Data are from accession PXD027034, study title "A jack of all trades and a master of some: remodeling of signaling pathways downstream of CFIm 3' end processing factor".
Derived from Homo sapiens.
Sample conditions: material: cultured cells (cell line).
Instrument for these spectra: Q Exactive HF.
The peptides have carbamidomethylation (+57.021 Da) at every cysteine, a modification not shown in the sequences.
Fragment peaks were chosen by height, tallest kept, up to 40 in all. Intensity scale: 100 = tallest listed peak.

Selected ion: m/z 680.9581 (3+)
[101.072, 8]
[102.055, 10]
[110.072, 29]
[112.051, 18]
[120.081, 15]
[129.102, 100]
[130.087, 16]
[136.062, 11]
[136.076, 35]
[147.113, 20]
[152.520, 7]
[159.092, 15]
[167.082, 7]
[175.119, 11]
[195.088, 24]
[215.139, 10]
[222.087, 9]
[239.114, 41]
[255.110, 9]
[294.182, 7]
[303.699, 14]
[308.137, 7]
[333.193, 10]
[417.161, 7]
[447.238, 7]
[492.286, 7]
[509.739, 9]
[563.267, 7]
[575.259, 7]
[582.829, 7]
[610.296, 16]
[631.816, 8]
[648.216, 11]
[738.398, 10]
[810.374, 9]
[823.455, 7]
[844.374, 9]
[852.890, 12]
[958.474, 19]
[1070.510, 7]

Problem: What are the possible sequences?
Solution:
#1 THS[Phospho]QGGYGSQGYKYNWK (prob. 0.85)
#2 THSQGGYGS[Phospho]QGYKYNWK (prob. 0.10)

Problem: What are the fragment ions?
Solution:
* 129.10 = y1-H2O
* 239.11 = b2
* 136.08 = immonium Y
* 110.07 = immonium H
* 147.11 = y1
* 958.47 = y7
* 610.30 = y4
* 130.09 = y1-NH3
* 159.09 = immonium W
* 852.89 = y15-H3PO4(2+)
* 648.22 = b6
* 333.19 = y2
* 738.40 = y5
* 101.07 = immonium Q
* 447.24 = y3
* 308.14 = b3-H3PO4